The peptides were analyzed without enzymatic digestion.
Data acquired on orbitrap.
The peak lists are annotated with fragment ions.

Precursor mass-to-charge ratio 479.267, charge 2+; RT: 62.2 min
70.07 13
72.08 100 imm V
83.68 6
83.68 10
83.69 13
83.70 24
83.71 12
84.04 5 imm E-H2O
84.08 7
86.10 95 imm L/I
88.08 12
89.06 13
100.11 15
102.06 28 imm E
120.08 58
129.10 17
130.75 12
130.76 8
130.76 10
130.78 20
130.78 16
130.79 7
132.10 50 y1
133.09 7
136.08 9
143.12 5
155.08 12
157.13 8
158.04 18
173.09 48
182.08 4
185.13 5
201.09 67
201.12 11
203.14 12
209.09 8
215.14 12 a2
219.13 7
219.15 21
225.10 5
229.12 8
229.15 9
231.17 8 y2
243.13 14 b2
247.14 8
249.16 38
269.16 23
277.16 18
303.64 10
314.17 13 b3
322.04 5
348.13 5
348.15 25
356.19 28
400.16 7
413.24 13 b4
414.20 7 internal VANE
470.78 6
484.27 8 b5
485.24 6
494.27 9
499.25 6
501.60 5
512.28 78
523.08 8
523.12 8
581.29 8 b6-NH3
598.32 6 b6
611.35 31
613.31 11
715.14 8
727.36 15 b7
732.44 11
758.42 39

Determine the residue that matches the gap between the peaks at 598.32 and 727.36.
gap=129.04; residue=glutamate (E); residue mass=129.04

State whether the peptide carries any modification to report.
No modifications to list.

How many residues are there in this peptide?
A total of 9 residues.

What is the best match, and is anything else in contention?
IEAVANEVL
Confidence in the match: 99%
Another precursor seems to contribute: AEFVGVSHL/2 at m/z 479.75, with b2 201.09, y2 269.16, b3 348.15, y3 356.19, y5 512.28, y6 611.35, y7 758.42